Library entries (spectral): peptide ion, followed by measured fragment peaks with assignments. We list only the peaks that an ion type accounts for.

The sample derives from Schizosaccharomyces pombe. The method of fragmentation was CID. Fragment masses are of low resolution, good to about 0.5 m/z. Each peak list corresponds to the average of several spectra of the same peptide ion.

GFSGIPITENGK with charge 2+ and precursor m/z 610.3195
<peaks>
434.3 13% = a(5)
444.3 18% = b(5)-18
445.3 2% = b(5)-18 13C
462.3 31% = b(5)
463.3 3% = b(5) 13C
499.4 2% = y(10)-18(2+)
548.3 3% = y(5)
549.3 1% = y(5) 13C
672.4 2% = b(7)
758.3 100% = y(7)
759.4 27% = y(7) 13C
928.5 2% = y(9)
929.6 1% = y(9) 13C
</peaks>
Assignment confidence: 0.99